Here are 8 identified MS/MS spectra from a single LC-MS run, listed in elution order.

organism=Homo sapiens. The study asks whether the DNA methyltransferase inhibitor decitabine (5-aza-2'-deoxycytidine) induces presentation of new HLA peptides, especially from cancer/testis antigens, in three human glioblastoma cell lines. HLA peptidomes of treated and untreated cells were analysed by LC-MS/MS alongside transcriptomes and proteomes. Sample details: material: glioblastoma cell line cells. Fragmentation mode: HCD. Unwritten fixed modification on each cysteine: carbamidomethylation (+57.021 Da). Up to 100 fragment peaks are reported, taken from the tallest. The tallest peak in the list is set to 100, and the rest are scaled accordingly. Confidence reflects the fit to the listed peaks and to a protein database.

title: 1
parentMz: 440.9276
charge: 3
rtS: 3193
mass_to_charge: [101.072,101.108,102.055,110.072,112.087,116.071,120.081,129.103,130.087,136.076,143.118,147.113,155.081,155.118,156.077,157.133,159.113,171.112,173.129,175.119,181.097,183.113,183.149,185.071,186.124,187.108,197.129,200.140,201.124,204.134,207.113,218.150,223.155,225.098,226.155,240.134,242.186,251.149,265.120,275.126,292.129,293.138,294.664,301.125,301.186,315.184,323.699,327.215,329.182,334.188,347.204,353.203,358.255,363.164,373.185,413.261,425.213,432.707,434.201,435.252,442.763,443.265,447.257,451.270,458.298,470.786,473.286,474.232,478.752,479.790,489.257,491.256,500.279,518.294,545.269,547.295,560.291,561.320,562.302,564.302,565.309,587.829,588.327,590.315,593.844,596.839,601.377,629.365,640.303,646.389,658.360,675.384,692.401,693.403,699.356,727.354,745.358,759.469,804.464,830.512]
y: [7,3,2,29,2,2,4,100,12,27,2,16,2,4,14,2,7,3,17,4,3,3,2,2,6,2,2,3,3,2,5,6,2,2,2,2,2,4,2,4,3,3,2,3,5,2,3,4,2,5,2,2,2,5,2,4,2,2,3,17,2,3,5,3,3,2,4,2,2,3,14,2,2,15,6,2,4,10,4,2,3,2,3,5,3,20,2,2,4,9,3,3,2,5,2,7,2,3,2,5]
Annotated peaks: 101.072 Imm-Q; 101.108 a1; 129.103 y1-H2O; 130.087 y1-NH3; 136.076 Imm-Y; 147.113 y1; 183.113 b2-NH3; 200.140 b2; 201.124 y2-NH3; 218.150 y2; 301.186 KAT internal; 315.184 y6-NH3(2+); 323.699 y6(2+); 329.182 y3-NH3; 363.164 AYQ internal; 434.201 AYQA internal; 435.252 prec-NH3(3+); 447.257 y4; 470.786 y9-H2O(2+); 474.232 b4-NH3; 479.790 y9(2+); 500.279 y5-H2O; 518.294 y5; 545.269 b5-NH3; 561.320 y10(2+); 562.302 b5; 587.829 b11(2+); 588.327 y11-NH3(2+); 596.839 y11(2+); 629.365 y6-NH3; 646.389 y6; 658.360 b6-NH3; 675.384 b6; 759.469 y7; 830.512 y8
Proposed peptides:
1. KAYQALKATQAK, 0.99

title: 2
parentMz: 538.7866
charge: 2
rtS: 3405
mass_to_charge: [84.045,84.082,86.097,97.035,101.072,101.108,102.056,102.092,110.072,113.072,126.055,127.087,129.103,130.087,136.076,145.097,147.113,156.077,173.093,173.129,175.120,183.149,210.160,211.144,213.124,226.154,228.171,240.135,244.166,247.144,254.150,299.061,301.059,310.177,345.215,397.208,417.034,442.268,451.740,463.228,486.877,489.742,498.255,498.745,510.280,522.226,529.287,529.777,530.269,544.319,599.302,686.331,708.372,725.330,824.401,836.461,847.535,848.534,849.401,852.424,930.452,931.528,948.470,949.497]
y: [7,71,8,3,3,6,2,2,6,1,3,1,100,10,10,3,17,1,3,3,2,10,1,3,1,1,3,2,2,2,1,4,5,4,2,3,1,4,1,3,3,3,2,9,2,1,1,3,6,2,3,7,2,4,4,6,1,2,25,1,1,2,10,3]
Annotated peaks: 84.082 Imm-K-NH3; 101.108 a1; 129.103 y1-H2O; 130.087 y1-NH3; 136.076 Imm-Y; 147.113 y1; 210.160 b2-H2O; 211.144 b2-NH3; 228.171 b2; 310.177 y2; 397.208 y3; 498.255 y4; 529.777 prec-H2O(2+); 530.269 prec-NH3(2+); 599.302 y5; 686.331 y6; 849.401 y7; 930.452 b8; 948.470 y8
Proposed peptides:
1. KVYSTTSYK, 0.99

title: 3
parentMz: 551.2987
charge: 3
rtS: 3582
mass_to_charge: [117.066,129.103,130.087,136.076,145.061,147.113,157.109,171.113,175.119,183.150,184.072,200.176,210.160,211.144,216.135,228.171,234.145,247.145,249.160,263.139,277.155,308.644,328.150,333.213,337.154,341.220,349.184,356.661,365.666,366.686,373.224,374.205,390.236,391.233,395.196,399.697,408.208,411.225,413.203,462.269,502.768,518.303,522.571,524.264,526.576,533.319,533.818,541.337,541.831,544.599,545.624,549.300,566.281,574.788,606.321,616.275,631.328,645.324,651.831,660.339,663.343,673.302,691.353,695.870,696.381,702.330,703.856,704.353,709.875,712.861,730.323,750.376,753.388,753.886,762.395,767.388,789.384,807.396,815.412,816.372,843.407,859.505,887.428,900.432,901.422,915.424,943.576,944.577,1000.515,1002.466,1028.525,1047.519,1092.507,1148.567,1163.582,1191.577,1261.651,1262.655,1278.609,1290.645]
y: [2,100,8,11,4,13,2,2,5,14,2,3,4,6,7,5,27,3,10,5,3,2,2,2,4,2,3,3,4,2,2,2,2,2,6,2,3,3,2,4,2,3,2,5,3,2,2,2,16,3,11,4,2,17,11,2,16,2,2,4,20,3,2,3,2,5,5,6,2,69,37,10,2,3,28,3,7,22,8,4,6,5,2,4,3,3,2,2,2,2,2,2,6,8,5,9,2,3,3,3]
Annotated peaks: 117.066 GS-CO internal; 129.103 y1-H2O; 130.087 y1-NH3; 136.076 Imm-Y; 145.061 GS internal; 147.113 y1; 200.176 a2; 210.160 b2-H2O; 211.144 b2-NH3; 216.135 y2-H2O; 228.171 b2; 234.145 y2; 249.160 YI-CO internal; 263.139 VY internal; 277.155 YI internal; 333.213 y3; 373.224 b3-H2O; 374.205 b3-NH3; 390.236 y4; 391.233 b3; 524.264 y11(2+); 545.624 prec-NH3(3+); 574.788 y12(2+); 631.328 y13(2+); 651.831 b13-NH3(2+); 660.339 b13(2+); 703.856 y14-H2O(2+); 704.353 y14-NH3(2+); 709.875 b14(2+); 712.861 y14(2+); 753.388 b15(2+); 753.886 y15-NH3(2+); 762.395 y15(2+); 1047.519 y11; 1148.567 y12; 1261.651 y13; 1262.655 b12
Proposed peptides:
1. KVYITGGRGSENGVSK, 0.99

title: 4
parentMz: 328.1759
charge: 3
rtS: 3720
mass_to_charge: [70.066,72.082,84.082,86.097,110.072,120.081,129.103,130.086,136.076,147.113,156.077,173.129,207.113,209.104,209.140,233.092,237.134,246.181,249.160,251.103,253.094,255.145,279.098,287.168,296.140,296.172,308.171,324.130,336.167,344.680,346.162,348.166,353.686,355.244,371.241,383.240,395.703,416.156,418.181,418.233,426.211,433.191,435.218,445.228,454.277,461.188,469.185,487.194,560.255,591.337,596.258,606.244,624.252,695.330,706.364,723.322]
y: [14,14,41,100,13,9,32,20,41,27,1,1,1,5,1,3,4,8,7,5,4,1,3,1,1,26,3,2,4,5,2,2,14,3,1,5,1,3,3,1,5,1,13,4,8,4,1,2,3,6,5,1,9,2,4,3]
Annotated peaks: 72.082 Imm-V; 84.082 Imm-K-NH3; 86.097 Imm-L/I; 110.072 Imm-H; 129.103 y1-H2O; 130.086 y1-NH3; 136.076 Imm-Y; 147.113 y1; 209.104 HA internal; 209.140 HV-CO internal; 237.134 HV internal; 246.181 y2; 249.160 a2; 251.103 YD-CO internal; 253.094 DH internal; 279.098 YD internal; 296.172 y5(2+); 308.171 AHV internal; 324.130 DHA internal; 344.680 y6-H2O(2+); 346.162 HAH internal; 353.686 y6(2+); 383.240 y3; 416.156 YDH internal; 426.211 y7-H2O(2+); 435.218 y7(2+); 445.228 HAHV internal; 454.277 y4; 461.188 DHAH internal; 487.194 YDHA internal; 591.337 y5; 706.364 y6
Proposed peptides:
1. LYDHAHVK, 0.99

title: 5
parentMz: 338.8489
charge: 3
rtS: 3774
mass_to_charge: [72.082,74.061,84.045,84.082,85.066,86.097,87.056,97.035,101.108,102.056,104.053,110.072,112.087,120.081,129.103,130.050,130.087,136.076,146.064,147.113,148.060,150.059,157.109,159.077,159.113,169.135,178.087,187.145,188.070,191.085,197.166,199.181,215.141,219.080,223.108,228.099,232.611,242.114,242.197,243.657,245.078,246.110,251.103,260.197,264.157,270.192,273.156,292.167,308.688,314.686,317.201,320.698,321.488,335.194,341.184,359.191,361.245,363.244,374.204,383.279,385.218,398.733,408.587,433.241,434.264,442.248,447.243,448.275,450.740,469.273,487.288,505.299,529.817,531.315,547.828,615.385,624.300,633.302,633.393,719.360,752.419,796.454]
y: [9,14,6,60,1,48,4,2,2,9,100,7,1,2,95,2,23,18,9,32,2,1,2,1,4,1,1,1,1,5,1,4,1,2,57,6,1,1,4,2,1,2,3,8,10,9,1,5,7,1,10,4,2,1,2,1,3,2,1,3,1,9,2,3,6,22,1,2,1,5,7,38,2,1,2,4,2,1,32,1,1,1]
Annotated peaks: 74.061 y1(2+); 84.082 Imm-K-NH3; 86.097 Imm-L/I; 101.108 Imm-K; 104.053 Imm-M; 129.103 y1-H2O; 130.087 y1-NH3; 136.076 Imm-Y; 147.113 y1; 187.145 TL-CO internal; 191.085 a2; 215.141 TL internal; 219.080 b2; 223.108 SY-CO internal; 228.099 GST-H2O internal; 246.110 GST internal; 251.103 SY internal; 260.197 y2; 273.156 KGS internal; 292.167 YK internal; 308.688 y6-NH3(2+); 317.201 y6(2+); 359.191 GSTL internal; 361.245 y3; 374.204 KGST internal; 398.733 y7(2+); 433.241 y8-H2O(2+); 442.248 y8(2+); 448.275 y4; 487.288 y5-H2O; 505.299 y5; 615.385 y6-H2O; 633.393 y6; 796.454 y7
Proposed peptides:
1. MSYKGSTLK, 0.99

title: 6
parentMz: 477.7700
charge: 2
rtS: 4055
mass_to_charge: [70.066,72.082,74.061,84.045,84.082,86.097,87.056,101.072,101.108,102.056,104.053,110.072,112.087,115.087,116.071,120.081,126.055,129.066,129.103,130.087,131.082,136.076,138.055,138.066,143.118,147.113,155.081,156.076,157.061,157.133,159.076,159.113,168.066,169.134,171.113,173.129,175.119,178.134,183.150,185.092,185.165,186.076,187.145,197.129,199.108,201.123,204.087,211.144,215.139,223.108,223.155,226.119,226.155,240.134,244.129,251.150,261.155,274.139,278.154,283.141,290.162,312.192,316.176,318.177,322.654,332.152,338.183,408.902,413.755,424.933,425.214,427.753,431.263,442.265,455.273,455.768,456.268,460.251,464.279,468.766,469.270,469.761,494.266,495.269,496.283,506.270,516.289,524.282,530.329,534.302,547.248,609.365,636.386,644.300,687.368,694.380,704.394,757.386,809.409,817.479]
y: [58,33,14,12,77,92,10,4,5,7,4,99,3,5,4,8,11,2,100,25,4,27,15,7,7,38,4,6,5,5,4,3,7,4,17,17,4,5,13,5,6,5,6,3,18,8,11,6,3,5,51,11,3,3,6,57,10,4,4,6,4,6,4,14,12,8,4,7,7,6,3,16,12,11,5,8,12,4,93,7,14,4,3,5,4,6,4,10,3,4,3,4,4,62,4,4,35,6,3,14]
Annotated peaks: 72.082 Imm-V; 84.082 Imm-K-NH3; 86.097 Imm-L/I; 87.056 Imm-N; 101.108 Imm-K; 110.072 Imm-H; 129.103 y1-H2O; 130.087 y1-NH3; 147.113 y1; 223.155 a2; 244.129 y2-NH3; 251.150 b2; 261.155 y2; 274.139 SSV internal; 318.177 y3; 338.183 b3; 425.214 b4; 431.263 y4; 468.766 prec-H2O(2+); 506.270 b5-H2O; 524.282 b5; 530.329 y5; 687.368 y7-NH3; 704.394 y7; 817.479 y8
Proposed peptides:
1. HLSSVLGNK, 0.90

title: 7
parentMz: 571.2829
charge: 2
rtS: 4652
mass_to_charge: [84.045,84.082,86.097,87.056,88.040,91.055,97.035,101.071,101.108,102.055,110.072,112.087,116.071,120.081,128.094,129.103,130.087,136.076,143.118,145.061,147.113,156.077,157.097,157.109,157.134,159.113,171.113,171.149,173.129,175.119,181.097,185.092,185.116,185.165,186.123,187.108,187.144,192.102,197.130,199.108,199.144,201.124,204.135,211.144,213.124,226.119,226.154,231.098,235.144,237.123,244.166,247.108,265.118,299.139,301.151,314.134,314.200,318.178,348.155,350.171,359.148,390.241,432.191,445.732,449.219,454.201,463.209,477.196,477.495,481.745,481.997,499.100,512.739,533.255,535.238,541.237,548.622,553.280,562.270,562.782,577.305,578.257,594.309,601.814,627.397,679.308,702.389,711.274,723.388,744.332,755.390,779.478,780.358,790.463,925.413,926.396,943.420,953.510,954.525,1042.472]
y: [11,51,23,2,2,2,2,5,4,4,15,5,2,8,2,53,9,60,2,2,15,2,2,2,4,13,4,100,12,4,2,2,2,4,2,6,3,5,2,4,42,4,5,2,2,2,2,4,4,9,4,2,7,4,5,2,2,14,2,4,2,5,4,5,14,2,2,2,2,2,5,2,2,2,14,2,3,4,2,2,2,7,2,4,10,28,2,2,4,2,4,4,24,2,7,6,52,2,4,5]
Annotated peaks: 84.045 Imm-E-H2O; 84.082 Imm-K-NH3; 87.056 Imm-N; 101.108 Imm-K; 102.055 Imm-E; 129.103 y1-H2O; 130.087 y1-NH3; 136.076 Imm-Y; 147.113 y1; 171.149 a2; 186.123 y2-H2O; 187.108 y2-NH3; 199.144 b2; 204.135 y2; 231.098 TE internal; 237.123 YT-CO internal; 247.108 YT-H2O internal; 265.118 YT internal; 301.151 y3-NH3; 318.178 y3; 432.191 y4-NH3; 449.219 y4; 463.209 y8-H2O(2+); 512.739 y9-H2O(2+); 578.257 y5; 679.308 y6; 780.358 y7; 925.413 y8-H2O; 926.396 y8-NH3; 943.420 y8
Proposed peptides:
1. VVYTTEMNGK, 0.99

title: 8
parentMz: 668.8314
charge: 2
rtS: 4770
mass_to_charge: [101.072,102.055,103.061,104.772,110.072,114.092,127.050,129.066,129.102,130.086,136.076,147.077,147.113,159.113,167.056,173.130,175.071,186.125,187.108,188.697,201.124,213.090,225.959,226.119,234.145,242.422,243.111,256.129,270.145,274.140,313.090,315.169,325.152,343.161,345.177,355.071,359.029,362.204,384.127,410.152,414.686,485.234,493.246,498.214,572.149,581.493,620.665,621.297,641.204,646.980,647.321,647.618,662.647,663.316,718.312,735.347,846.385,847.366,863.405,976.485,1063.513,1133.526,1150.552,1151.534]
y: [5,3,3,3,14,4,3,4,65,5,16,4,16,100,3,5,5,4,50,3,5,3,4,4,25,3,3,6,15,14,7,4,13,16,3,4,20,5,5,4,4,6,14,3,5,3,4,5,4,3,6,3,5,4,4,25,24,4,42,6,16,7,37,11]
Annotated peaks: 101.072 Imm-Q; 129.102 y1-H2O; 130.086 y1-NH3; 147.077 SS-CO internal; 147.113 y1; 159.113 a2; 173.130 SI-CO internal; 175.071 SS internal; 187.108 b2; 201.124 SI internal; 234.145 y2; 243.111 QN internal; 256.129 b3-H2O; 274.140 b3; 343.161 b4-H2O; 345.177 y3-NH3; 362.204 y3; 493.246 y4; 621.297 y5; 735.347 y6; 846.385 y7-NH3; 863.405 y7; 976.485 y8; 1063.513 y9; 1133.526 y10-NH3; 1150.552 y10
Proposed peptides:
1. SVSSIQNQMQSK, 0.99